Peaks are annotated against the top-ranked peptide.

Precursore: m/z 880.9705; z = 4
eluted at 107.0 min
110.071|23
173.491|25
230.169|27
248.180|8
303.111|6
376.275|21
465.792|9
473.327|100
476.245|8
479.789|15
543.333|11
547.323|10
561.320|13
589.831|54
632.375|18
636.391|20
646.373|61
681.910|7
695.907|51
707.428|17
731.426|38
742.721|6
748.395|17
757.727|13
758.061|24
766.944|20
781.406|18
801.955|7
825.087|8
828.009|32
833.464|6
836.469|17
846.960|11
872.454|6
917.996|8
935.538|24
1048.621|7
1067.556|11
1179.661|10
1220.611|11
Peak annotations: y2 473.327, b8^2 646.373, b7^2 589.831, b9^2 695.907, b10^2 731.426, intact tag 230.169, b19^3 isotope 758.061, y6 935.538, imm. H 110.071, y1 376.275, b11^2 766.944, y3 636.391, b20^3 781.406, y5 836.469, y4 707.428, b5^2 479.789, b6^2 561.320, b19^3 757.727, b18^2 1067.556, b12^2 846.960, y8 1179.661, b21^3 825.087, b14^2 917.996, y7 1048.621, int AAC[+57.0215] 303.111
Match: [+229.1629]-K[+229.1629]EGGQYGLVAAC[+57.0215]AAGGQGHAMIVEAYPK[+229.1629]
Estimated confidence: confident, 99%
Mods: a TMT 6/10/11-plex tag on the N-terminus, a TMT 6/10/11-plex tag on K1, carbamidomethylation on C12 and a TMT 6/10/11-plex tag on K28 | Molecular formula: C147[13C]12H253N38[15N]3O44S2 | Precursor error: -1.3 ppm | Bond coverage: 19 of 27

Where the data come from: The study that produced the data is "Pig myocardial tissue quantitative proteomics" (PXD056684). The sample under study is from Sus scrofa domesticus. The sample: strain: Large White; material: myocardial tissue. The sample was digested using trypsin. Mass spectrometer: Orbitrap Fusion. Fragmentation method: HCD.